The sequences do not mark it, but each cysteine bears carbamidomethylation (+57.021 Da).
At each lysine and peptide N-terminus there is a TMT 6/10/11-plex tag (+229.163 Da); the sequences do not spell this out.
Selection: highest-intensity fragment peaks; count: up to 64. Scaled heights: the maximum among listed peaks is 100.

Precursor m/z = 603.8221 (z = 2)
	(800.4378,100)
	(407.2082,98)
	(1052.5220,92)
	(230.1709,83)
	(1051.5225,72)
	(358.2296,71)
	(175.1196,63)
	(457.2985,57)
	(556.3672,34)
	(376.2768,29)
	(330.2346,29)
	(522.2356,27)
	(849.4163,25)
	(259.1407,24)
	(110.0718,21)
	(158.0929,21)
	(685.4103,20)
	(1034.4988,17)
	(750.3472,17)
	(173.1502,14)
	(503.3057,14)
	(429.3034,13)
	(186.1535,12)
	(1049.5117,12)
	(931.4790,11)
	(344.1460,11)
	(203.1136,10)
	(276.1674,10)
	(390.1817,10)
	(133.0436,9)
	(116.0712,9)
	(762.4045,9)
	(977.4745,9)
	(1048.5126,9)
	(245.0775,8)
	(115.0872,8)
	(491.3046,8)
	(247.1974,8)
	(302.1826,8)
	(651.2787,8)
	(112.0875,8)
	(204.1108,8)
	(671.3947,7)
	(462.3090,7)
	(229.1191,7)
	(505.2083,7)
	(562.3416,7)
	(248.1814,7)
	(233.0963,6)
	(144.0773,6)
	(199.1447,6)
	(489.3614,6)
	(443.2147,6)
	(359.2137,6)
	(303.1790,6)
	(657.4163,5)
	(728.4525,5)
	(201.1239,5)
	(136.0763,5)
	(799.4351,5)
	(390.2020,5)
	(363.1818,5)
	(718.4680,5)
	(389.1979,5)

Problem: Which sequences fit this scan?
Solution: QVVEN(deam)MTR (high)

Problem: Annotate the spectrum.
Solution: 112.0875 imm R-NH3, 158.0929 y1-NH3, 175.1196 y1, 199.1447 int(VV), 201.1239 int(VE-CO), 229.1191 int(VE), 230.1709 cleaved tag, 233.0963 int(MT), 245.0775 int(EN(deam)), 259.1407 y2-NH3, 276.1674 y2, 330.2346 a1, 344.1460 int(VEN(deam)), 358.2296 b1, 389.1979 y3-H2O, 390.1817 y3-NH3, 407.2082 y3, 429.3034 a2, 443.2147 int(VVEN(deam)), 457.2985 b2, 505.2083 y4-NH3, 522.2356 y4, 556.3672 b3, 651.2787 y5, 657.4163 a4, 685.4103 b4, 750.3472 y6, 800.4378 b5, 849.4163 y7, 931.4790 b6